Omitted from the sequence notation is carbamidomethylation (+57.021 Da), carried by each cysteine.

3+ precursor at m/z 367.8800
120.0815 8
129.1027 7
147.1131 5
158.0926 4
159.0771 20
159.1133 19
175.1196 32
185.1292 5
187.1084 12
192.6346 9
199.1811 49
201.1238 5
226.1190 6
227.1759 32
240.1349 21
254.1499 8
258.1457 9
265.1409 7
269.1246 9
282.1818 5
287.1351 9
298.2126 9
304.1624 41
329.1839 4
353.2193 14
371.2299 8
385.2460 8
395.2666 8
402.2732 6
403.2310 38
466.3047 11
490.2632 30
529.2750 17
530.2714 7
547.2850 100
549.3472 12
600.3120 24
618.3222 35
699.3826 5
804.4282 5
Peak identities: 175.12 = y1; 304.16 = y2; 403.23 = y3; 490.26 = y4; 547.29 = y5; 618.32 = y6; 804.43 = y8; 227.18 = b2; 298.21 = b3; 385.25 = b4; 158.09 = y1-17; 287.14 = y2-17; 529.28 = y5-18; 265.14 = y5-18^2; 600.31 = y6-18; 699.38 = y7-18; 466.30 = b5-18; 199.18 = a2; 159.08 = int. AS; 159.11 = int. SV-28; 185.13 = int. IA; 187.11 = int. SV; 240.13 = int. ASV-18; 258.15 = int. ASV; 329.18 = int. ASVA; 371.23 = int. IASV
Candidate: LIASVAGSVER - very strong
Modifications: none
Theoretical neutral mass: 1100.6190 Da
Mass error: -0.7 ppm
Share of listed intensity explained: 84%
Protein match: Exosome complex component RRP4 (EXOSC2, Q13868)
Observed mass: 1100.618 Da

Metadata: The biological source of the sample is Homo sapiens. Protease used: trypsin. Fragmentation by HCD.